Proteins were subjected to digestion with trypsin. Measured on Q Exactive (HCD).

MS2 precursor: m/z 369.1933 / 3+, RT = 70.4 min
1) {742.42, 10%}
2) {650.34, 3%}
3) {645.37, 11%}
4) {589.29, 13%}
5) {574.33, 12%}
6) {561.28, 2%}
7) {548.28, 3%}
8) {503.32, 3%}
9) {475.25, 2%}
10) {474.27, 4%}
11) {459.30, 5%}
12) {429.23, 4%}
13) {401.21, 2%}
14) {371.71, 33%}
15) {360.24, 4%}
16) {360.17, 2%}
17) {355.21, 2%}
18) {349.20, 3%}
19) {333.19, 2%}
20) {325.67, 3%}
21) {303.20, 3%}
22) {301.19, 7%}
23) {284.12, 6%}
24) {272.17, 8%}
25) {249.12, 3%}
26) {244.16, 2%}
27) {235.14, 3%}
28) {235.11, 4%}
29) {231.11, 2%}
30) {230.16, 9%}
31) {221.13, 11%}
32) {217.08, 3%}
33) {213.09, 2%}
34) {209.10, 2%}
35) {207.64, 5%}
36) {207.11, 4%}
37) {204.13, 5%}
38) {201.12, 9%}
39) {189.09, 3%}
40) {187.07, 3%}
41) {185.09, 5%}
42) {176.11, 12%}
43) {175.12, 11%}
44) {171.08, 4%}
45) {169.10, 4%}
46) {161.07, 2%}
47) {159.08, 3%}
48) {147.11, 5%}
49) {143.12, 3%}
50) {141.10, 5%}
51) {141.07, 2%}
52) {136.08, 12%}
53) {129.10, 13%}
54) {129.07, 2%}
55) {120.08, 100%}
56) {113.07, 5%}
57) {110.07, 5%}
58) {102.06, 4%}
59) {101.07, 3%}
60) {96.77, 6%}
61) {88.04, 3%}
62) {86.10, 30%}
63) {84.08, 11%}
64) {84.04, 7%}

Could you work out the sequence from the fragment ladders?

From precursor m/z 369.1933 and charge 3+, the neutral mass comes to 1104.558 Da.

From a start of water plus a proton (19.018), the y ions read from the C-terminal end:
y1 175.12: +156.10 = R
y2 360.24: +185.12 = K(+57.02)
y3 459.30: +99.06 = V
y4 574.33: +115.03 = D
y5 645.37: +71.04 = A
y6 742.42: +97.05 = P
Gap from the last y ion to MH+: 363.15 = a stretch of undetermined residues

So far the sequence reads [363.15 Da]PADVK[+57.0215]R, with masses in place of the unread parts.

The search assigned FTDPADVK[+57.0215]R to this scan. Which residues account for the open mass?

363.15 Da is FTD, whose residues add up to 363.143.
Total: 1104.556 Da calculated, 1104.558 Da from the precursor.

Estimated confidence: very likely, 90%
Identified fragments:
88.04,imm. D
120.08,imm. F
141.10,int PA-CO
159.08,int AD-CO
169.10,int PA
175.12,y1
185.09,int DP-CO
187.07,int AD
189.09,int TD-CO
213.09,int DP
217.08,int TD
221.13,a2
230.16,y3^2+
231.11,b2-H2O
249.12,b2
284.12,int DPA
360.24,y2
371.71,y6^2+
429.23,y7^2+
459.30,y3
574.33,y4
645.37,y5
742.42,y6